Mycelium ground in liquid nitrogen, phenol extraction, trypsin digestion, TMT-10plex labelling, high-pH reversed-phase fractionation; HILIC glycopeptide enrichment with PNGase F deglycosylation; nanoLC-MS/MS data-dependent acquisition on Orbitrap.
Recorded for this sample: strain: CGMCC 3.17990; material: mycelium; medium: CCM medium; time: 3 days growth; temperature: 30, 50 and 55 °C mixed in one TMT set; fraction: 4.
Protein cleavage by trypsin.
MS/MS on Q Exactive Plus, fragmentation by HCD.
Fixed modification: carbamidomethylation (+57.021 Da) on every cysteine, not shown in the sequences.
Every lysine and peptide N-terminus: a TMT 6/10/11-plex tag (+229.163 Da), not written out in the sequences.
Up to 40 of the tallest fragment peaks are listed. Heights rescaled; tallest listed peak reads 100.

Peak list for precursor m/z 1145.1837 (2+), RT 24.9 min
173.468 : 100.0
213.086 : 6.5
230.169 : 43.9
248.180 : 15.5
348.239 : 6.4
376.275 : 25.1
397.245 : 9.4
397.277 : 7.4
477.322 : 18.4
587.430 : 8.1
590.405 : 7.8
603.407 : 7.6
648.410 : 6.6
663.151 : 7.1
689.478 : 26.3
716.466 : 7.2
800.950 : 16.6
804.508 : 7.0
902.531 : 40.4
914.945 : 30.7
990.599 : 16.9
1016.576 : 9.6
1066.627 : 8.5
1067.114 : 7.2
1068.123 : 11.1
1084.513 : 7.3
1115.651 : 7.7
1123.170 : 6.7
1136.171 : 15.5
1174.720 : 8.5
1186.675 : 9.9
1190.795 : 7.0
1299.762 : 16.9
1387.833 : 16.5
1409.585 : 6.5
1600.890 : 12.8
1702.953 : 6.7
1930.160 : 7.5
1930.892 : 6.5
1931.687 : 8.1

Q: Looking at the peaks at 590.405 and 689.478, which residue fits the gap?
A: The interval measures 99.073 and matches valine (V), residue mass 99.068.

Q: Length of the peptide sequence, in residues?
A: 15 residues.

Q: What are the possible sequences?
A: KEADNVAISVDVLTK [confident]

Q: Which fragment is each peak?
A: cleaved tag = 230.17, b4 = 902.53, y4 = 689.48, y1 = 376.28, y2 = 477.32, y7 = 990.60, b8 = 1299.76, b11^2 = 800.95, y11 = 1387.83, prec-18^2 = 1136.17, b11 = 1600.89, b7 = 1186.68, b5 = 1016.58, y9 = 1174.72, b1 = 587.43, y3 = 590.41, b6 = 1115.65, b2 = 716.47, y5 = 804.51, y14 = 1702.95

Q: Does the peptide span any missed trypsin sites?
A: The count is 1, after K1.

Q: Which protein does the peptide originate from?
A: Putative curved DNA-binding protein (CTHT_0023380, G0S4S7, Chaetomium thermophilum), residues 6 to 20.